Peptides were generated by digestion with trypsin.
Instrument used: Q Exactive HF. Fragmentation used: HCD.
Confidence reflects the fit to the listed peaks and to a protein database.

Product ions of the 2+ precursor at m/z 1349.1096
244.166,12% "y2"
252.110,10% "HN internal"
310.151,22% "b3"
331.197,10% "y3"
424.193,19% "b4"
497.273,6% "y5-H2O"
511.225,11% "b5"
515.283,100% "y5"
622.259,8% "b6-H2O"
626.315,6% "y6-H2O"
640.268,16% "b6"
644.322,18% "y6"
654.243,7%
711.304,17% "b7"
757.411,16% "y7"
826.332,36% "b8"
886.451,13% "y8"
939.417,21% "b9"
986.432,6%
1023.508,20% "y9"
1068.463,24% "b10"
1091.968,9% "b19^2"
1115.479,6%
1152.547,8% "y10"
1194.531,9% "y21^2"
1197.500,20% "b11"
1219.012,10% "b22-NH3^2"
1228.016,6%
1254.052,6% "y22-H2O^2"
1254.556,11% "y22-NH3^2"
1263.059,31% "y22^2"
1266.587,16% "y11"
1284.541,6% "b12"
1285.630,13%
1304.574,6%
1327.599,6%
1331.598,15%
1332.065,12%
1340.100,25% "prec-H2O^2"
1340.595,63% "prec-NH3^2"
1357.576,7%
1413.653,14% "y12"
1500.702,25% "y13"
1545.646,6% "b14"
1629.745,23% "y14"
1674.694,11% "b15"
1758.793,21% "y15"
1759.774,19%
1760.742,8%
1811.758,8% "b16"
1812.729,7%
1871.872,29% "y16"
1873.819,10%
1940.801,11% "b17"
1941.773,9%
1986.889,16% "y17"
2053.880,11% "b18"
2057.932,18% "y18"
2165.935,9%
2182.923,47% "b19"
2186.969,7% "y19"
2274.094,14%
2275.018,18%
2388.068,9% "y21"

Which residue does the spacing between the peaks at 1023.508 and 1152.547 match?
For a gap of 129.039, the match is glutamate (E), with residue mass 129.043.

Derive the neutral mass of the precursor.
2696.205 Da, found by subtracting 1.00728 from the m/z and multiplying the difference by 2.

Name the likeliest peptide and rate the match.
TAHNSEADLEESFNEHELEPSSPK 0.99

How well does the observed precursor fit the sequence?
By calculation the m/z is 1349.0992, which means an error of +7.7 ppm.

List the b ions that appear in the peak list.
b3, b4, b5, b6, b7, b8, b9, b10, b11, b12, b14, b15, b16, b17, b18 and b19.